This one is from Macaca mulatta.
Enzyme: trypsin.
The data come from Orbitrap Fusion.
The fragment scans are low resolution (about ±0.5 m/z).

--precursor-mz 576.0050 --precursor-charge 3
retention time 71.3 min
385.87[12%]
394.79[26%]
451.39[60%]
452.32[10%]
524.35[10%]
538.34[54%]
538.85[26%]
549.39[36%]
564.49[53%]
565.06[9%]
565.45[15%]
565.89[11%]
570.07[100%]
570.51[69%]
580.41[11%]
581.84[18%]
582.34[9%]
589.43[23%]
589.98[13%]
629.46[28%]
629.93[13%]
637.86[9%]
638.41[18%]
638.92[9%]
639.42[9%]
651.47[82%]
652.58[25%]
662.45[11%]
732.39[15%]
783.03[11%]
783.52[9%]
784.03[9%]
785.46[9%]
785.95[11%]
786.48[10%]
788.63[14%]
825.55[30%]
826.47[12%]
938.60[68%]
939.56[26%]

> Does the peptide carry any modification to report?
Yes: a TMTpro tag on the N-terminus and a TMTpro tag on K9.

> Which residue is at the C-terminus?
Lysine (K).

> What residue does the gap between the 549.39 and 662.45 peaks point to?
The gap equals 113.06 and corresponds to leucine or isoleucine (L/I), which has a residue mass of 113.08.

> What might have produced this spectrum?
[TMTpro]-EDLYLHSLK[TMTpro] (0.99)

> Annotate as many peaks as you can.
ion	m/z
y4++	394.79
y1	451.39
y1 isotope	452.32
b6++	538.34
b2	549.39
y2	564.49
p-H2O+++	570.07
b7++	581.84
y7++	589.43
b8-H2O++	629.46
y3	651.47
y3 isotope	652.58
b3	662.45
y4	788.63
b4	825.55
b4 isotope	826.47
b5	938.60
b5 isotope	939.56

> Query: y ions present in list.
y1, y2, y3, y4 and y7.

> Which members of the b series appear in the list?
b2, b3, b4, b5, b6 and b7.